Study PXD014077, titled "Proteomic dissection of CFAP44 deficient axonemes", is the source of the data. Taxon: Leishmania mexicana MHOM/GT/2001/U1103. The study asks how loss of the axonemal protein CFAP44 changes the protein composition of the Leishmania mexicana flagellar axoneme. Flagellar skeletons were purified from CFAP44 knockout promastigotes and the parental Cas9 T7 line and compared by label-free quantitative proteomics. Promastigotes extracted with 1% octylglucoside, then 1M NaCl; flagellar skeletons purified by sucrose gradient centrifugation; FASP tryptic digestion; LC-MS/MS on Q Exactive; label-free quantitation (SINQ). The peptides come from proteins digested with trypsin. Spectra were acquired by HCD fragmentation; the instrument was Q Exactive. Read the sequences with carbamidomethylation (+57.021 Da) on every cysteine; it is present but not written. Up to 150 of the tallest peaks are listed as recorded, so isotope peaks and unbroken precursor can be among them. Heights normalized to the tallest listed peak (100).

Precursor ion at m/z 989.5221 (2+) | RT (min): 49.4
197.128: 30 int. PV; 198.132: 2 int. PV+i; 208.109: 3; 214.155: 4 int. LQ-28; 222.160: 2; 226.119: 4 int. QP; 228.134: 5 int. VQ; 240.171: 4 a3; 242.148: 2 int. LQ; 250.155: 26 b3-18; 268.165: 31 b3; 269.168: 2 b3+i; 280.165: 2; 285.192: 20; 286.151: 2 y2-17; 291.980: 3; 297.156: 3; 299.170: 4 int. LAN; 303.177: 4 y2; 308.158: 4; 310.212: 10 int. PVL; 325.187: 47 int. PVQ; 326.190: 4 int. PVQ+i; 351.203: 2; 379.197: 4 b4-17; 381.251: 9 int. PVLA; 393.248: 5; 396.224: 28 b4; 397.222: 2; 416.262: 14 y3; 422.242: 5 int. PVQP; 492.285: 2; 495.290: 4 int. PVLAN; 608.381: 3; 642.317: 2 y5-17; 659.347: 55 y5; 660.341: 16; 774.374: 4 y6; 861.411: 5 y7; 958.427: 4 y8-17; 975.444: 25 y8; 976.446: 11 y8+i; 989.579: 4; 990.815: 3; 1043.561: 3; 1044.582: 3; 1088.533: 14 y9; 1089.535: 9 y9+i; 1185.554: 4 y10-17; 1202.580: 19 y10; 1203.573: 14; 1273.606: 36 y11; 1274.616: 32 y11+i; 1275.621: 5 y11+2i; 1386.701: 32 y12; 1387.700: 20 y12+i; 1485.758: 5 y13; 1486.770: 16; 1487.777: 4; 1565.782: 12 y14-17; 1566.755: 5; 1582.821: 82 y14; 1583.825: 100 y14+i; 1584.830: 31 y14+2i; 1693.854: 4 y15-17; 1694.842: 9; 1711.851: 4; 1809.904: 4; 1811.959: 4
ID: APVQPVLANINSDNELQR (99%)
Modifications: none
Chemical formula: C84H140N26O29
Calculated monoisotopic mass: 1977.0280 Da
Precursor error: +0.9 ppm
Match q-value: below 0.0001
Source protein: Flagellar attachment zone protein 1 conserved domain-containing protein (LMXM_21_1240, E9AVA8)
Residues the ladder does not order: A1-V3, N14-E15, Q17-R18